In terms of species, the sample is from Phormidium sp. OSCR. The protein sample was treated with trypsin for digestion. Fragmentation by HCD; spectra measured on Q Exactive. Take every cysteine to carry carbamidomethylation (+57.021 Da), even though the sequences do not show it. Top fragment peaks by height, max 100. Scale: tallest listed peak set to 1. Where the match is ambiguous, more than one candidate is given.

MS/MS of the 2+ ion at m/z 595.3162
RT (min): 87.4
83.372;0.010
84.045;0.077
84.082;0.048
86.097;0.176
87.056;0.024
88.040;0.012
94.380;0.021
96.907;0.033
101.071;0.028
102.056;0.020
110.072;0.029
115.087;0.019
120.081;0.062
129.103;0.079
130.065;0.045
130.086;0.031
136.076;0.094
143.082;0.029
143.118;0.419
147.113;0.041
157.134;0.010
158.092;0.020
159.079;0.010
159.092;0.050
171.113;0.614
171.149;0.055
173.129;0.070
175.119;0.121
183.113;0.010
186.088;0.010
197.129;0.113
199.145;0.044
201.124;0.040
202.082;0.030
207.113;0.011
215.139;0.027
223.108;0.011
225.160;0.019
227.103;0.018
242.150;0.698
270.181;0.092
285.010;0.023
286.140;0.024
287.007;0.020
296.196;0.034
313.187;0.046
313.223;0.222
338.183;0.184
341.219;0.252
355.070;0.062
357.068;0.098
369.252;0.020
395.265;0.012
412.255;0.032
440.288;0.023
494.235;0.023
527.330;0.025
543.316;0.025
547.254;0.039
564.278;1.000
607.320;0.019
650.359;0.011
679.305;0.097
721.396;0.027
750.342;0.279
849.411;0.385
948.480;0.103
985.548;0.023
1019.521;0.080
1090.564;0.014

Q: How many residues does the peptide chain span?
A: Residue count: 11.

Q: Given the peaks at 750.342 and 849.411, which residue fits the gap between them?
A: The observed gap, 99.069, agrees with the residue mass of valine (V), 99.068.

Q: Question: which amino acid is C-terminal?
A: R, that is, arginine.

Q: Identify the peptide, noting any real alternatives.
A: VAAVVADPEYR
Confidence: confident, 99%

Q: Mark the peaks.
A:
* 84.045 = imm. E-18
* 88.040 = imm. D
* 102.056 = imm. E
* 115.087 = internal AA-28
* 136.076 = imm. Y
* 143.082 = internal AA
* 143.118 = a2
* 158.092 = y1-17
* 171.113 = b2
* 171.149 = internal VV-28
* 175.119 = y1
* 199.145 = internal VV
* 227.103 = internal PE
* 242.150 = b3
* 270.181 = internal AVV
* 286.140 = internal VAD
* 313.223 = a4
* 338.183 = y2
* 341.219 = b4
* 440.288 = b5
* 547.254 = y4-17
* 564.278 = y4
* 679.305 = y5
* 750.342 = y6
* 849.411 = y7
* 948.480 = y8
* 1019.521 = y9
* 1090.564 = y10

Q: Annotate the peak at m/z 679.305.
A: m/z 679.305 is identified as y5, representing the last 5 residues (DPEYR), charge 1+.

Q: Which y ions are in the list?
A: y1, y2, y4, y5, y6, y7, y8, y9 and y10.